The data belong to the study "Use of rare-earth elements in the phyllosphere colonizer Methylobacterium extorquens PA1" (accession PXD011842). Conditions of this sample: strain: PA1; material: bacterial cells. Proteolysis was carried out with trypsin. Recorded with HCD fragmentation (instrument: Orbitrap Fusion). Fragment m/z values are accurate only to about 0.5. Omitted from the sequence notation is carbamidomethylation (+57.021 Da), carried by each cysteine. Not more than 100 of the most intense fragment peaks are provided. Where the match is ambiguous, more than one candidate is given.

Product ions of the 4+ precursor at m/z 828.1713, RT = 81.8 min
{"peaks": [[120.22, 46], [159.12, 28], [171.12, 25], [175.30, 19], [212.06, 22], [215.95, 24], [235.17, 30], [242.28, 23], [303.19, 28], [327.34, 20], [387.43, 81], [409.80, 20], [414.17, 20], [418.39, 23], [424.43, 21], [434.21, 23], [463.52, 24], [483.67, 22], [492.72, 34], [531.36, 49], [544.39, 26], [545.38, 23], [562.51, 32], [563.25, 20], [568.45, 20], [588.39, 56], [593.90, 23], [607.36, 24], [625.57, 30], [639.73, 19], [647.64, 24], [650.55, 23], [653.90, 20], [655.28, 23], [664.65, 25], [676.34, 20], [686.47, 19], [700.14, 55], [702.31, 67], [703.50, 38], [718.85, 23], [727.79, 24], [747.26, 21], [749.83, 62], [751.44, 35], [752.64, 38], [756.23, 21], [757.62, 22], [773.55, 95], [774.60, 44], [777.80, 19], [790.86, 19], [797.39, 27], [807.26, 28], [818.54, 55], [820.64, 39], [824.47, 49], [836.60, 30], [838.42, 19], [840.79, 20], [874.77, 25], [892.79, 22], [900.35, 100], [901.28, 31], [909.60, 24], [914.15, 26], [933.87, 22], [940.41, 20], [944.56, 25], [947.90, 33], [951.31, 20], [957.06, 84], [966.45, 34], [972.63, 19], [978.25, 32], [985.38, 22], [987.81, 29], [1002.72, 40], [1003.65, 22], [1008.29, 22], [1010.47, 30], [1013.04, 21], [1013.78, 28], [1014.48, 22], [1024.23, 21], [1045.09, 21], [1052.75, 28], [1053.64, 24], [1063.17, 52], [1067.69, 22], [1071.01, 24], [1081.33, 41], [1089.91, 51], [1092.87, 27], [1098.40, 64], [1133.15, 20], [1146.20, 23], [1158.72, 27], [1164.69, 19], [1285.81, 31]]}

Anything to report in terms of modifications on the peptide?
No modifications to list.

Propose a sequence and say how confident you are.
QLHVDGWFSTNILGNRDGLALNDPNSLQSK
Confidence: 99%

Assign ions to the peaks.
120.22 → Imm-F
159.12 → Imm-W
242.28 → b2
387.43 → y7^2+
544.39 → y5-H2O
562.51 → y5
593.90 → y11^2+
650.55 → y12^2+ or b6
676.34 → y6
700.14 → b12^2+
773.55 → y7
774.60 → y7 isotope
836.60 → b7
900.35 → y17^2+
1002.72 → y9
1003.65 → y9 isotope
1013.04 → y19^2+
1098.40 → b20^2+

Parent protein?
Inositol-3-phosphate synthase (BK022_13930, A0A1S1P4I2), residues 245 to 274.

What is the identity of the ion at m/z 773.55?
For m/z 773.55, the assignment is y7: the last 7 residues (PNSLQSK), charge 1+.

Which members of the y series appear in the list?
y5, y6, y7, y9, y11, y17 and y19.

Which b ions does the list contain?
b2, b7, b12 and b20.